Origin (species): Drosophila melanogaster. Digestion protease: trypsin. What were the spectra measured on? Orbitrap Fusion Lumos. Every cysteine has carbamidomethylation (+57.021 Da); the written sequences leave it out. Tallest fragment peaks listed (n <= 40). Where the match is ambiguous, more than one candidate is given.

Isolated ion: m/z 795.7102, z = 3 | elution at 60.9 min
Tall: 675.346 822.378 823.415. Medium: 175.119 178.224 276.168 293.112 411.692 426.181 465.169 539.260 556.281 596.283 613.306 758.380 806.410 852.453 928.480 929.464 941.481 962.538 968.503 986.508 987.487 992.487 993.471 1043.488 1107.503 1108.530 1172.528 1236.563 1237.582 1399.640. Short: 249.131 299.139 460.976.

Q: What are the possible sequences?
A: QQWLGPIYYEDGIM(+15.99)GNDITR (confidence 0.99)

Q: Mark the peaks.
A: y6 (675.346); y7 (822.378); y10 (1107.503); b8 (986.508); y9 (992.487); y7-CH4SO (758.380); y11 (1236.563); y9-CH4SO (928.480); b8-H2O (968.503); y12 (1399.640); b7-NH3 (806.410); b3-NH3 (426.181); y7(2+) (411.692); b5 (613.306); b5-NH3 (596.283); internal-YE (293.112); b4-NH3 (539.260); b4 (556.281); y2 (276.168); y1 (175.119)

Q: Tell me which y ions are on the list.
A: y1, y2, y6, y7, y9, y10, y11 and y12.